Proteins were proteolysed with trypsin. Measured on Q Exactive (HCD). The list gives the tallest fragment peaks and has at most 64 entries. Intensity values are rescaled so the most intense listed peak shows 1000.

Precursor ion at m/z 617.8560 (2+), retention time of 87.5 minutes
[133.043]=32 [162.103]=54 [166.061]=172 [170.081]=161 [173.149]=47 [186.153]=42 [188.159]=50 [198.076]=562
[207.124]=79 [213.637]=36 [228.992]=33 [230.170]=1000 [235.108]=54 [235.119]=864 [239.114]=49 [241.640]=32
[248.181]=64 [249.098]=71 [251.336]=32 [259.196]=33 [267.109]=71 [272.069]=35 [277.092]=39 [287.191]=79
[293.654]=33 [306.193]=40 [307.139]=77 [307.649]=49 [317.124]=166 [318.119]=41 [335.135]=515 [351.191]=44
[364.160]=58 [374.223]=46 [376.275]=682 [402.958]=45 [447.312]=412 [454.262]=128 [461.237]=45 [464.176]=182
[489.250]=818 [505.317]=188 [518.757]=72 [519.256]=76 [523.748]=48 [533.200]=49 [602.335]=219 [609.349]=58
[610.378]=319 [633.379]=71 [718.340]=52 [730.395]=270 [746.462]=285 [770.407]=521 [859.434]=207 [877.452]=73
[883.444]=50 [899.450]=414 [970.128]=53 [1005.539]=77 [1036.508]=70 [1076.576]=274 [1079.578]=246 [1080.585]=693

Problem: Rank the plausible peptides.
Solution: (+229.16)-GSDLQEK(+229.16)
Reliability: near certain

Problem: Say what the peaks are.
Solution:
230.17 whole tag
259.20 a1
287.19 b1
374.22 b2
376.28 y1
489.25 b3
505.32 y2
602.34 b4
633.38 y3
730.40 b5
746.46 y4
859.43 b6

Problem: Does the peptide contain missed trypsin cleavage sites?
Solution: None were missed.

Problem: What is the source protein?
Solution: Ubiquitin-like modifier-activating enzyme 1 (UBA1, P22314), residues 459 to 465.